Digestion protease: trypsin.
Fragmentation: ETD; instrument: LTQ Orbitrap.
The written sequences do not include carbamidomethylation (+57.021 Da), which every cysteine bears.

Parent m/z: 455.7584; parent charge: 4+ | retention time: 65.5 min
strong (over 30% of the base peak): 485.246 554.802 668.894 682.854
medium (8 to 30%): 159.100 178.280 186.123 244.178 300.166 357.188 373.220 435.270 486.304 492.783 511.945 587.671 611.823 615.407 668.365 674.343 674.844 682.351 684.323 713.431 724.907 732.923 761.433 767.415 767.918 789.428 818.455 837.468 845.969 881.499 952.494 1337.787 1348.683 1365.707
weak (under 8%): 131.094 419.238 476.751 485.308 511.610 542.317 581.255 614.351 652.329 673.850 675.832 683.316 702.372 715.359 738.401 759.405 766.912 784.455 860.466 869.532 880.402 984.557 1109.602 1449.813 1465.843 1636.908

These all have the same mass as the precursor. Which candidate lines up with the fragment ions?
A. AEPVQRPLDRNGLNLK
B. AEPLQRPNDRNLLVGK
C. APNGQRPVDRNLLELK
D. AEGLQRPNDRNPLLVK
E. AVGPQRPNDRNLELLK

Which one? C, APNGQRPVDRNLLELK.

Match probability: 99%
Peak labels: 615.407 y5; 131.094 z1; 244.178 z2; 373.220 z3; 486.304 z4; 713.431 z6; 869.532 z7; 435.270 z7(2+); 984.557 z8; 492.783 z8(2+); 542.317 z9(2+); 668.894 z11(2+); 732.923 z12(2+); 761.433 z13(2+); 818.455 z14(2+); 186.123 c2; 300.166 c3; 357.188 c4; 485.246 c5; 738.401 c7; 837.468 c8; 419.238 c8(2+); 952.494 c9; 476.751 c9(2+); 554.802 c10(2+); 611.823 c11(2+); 668.365 c12(2+); 724.907 c13(2+); 789.428 c14(2+); 845.969 c15(2+); 1337.787 z11+1; 1465.843 z12+1; 1636.908 z14+1